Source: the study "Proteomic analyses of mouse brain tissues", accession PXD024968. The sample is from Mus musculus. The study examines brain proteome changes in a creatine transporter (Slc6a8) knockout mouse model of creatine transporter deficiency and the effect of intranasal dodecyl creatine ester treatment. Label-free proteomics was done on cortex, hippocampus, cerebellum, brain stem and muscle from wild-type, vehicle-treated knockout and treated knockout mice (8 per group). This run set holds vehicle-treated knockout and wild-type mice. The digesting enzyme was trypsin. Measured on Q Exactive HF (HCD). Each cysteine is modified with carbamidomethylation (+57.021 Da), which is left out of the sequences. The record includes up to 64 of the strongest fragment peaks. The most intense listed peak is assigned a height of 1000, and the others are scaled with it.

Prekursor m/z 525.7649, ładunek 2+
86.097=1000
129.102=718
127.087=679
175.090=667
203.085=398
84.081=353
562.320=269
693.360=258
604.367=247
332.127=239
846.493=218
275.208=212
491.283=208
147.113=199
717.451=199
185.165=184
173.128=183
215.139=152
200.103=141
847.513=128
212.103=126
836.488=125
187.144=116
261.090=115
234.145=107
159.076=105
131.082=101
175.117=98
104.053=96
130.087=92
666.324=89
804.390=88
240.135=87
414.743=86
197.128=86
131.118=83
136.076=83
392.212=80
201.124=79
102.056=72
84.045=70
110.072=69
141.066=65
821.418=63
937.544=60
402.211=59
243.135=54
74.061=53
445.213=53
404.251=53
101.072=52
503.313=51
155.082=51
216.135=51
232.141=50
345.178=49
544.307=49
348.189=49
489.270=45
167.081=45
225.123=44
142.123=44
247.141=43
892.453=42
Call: GTAQMGLGTSK, very high, 99%
Modifications: none | Precursor error: -2.2 ppm | Bonds covered: 7 of 10 | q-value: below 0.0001 | Organism: Mus musculus | Neutral mass: 1049.515 Da | Order not shown by the fragments: G1-T2, G6-L7, G8-T9
Explained peaks:
  74.06 imm. T
  84.05 imm. Q-NH3
  84.08 imm. K-NH3
  86.10 imm. L/I
  101.07 imm. Q
  104.05 imm. M
  129.10 y1-H2O
  130.09 y1-NH3
  131.08 a2
  141.07 b2-H2O
  147.11 y1
  159.08 b2
  212.10 b3-H2O
  216.14 y2-H2O
  234.15 y2
  392.21 y4
  402.21 y8-H2O++
  544.31 y6-H2O
  562.32 y6
  693.36 y7
  804.39 y8-NH3
  821.42 y8
  892.45 y9